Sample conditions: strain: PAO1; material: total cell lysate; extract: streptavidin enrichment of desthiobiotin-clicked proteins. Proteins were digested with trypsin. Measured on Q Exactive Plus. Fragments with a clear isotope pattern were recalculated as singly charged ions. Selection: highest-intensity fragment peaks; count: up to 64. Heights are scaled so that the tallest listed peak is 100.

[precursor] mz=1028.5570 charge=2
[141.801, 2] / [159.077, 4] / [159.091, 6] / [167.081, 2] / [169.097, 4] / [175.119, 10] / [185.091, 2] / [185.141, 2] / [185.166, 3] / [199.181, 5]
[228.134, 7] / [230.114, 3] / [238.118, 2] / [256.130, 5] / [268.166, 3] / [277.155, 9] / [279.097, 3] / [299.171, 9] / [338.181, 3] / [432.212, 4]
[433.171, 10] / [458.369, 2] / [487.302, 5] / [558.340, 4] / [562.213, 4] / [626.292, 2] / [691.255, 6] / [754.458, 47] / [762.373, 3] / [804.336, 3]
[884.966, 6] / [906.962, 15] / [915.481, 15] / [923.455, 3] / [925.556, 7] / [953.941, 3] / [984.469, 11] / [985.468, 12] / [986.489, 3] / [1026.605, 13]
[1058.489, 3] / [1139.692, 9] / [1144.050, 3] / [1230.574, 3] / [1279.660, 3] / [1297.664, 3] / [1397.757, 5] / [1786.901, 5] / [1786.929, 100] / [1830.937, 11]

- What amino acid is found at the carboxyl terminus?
  Residue: arginine (R).

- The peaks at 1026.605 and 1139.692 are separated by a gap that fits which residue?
  Gap of 113.087 observed, consistent with residue mass 113.084 for leucine or isoleucine (L/I).

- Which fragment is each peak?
  175.119 (y1), 487.302 (y4), 558.340 (y5), 754.458 (y7), 925.556 (y8), 1026.605 (y9), 1139.692 (y10), 1397.757 (y12), 915.481 (y16(2+)), 884.966 (b16(2+)), 906.962 (y16-NH3(2+)), 199.181 (a2), 268.166 (int. LPG), 299.171 (int. VAQ), 433.171 (int. PGYD), 562.213 (int. PGYDE), 691.255 (int. PGYDEE)

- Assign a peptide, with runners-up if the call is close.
  - ILPGYDEELTK[Carbamyl]PVAQALR (confidence 90%)

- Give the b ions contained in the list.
  b16.